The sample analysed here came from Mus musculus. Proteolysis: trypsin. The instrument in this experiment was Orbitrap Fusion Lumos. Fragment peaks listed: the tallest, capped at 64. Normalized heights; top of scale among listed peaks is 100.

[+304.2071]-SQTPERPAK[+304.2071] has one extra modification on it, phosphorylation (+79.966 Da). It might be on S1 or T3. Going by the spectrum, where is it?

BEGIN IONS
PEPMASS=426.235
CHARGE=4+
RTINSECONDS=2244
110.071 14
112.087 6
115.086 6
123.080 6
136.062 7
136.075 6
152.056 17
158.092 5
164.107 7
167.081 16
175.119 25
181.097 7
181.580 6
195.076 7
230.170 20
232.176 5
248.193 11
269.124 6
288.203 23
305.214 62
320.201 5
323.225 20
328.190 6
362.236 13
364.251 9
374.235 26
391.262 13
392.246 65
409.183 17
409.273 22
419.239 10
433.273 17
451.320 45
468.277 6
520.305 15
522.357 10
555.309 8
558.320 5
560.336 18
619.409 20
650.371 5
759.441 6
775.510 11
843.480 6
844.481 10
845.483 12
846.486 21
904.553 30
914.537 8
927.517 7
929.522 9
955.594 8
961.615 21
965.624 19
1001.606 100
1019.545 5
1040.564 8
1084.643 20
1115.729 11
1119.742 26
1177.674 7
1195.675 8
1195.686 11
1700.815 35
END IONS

The modification resides on T3; written in full, [+304.2071]-SQT[+79.9663]PERPAK[+304.2071]. When tested against b1 at 392.246 and b2 at 520.305, the placement at T3 holds and the placement at S1 does not.

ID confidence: 0.99
Fragment annotation: 112.087: immonium R-NH3 | 305.214: tag ion | 364.251: a1 | 392.246: b1 | 451.320: y1 | 520.305: b2 | 522.357: y2 | 619.409: y3 | 775.510: y4 | 904.553: y5 | 1001.606: y6 | 1084.643: y7-H3PO4